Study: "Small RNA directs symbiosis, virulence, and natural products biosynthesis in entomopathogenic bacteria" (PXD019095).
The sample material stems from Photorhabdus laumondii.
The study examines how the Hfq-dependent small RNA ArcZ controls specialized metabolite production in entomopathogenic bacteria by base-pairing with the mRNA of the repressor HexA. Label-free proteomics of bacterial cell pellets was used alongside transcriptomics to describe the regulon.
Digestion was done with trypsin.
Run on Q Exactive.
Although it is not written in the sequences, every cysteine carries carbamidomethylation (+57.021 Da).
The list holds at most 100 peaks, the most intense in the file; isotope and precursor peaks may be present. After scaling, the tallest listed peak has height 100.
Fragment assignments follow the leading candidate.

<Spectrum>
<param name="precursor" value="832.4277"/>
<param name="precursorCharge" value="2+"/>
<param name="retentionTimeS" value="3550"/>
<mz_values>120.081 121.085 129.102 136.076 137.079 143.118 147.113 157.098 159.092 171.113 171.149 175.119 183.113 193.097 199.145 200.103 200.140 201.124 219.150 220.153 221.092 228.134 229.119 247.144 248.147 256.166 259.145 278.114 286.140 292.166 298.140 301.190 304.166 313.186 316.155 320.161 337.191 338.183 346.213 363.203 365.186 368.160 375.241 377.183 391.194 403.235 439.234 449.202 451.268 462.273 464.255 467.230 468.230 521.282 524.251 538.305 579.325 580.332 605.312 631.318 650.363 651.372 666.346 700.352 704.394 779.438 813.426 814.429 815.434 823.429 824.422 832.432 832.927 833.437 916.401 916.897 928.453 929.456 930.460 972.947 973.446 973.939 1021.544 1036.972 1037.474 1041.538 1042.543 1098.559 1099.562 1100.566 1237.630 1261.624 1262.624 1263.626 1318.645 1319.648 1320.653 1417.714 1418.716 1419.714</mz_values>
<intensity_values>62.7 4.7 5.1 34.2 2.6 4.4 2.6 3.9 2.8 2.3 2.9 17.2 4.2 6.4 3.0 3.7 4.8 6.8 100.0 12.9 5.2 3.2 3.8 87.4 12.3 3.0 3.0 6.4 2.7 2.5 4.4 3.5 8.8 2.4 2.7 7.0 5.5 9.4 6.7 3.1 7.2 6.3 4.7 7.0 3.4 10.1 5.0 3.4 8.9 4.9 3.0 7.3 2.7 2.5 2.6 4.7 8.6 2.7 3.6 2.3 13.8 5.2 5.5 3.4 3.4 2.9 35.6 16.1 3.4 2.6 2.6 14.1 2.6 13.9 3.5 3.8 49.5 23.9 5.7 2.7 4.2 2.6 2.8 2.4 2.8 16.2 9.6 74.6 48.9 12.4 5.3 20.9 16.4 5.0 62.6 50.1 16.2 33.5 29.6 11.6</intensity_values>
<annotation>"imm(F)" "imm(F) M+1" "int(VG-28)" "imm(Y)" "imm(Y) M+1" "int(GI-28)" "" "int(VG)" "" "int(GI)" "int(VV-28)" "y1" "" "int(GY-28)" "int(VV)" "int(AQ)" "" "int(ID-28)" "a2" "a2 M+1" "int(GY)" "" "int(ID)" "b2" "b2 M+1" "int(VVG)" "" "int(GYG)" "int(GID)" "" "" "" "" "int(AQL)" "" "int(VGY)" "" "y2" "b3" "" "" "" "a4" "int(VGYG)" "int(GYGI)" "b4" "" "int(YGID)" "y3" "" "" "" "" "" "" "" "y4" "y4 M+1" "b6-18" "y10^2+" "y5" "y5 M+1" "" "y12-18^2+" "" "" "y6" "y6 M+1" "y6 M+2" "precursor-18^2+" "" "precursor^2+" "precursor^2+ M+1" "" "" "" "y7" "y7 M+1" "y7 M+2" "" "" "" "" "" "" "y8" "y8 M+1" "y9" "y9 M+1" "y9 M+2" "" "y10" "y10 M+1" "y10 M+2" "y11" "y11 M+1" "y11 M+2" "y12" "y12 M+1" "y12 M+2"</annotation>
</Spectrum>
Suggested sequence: FVVGYGIDYAQLYR (99%)
Mods: none | Chemical formula: C80H114N18O21 | Theoretical neutral mass: 1662.8406 Da | Matched intensity: 87% | Precursor neutral mass: 1662.841 Da | Stretches of unproven order: F1-V2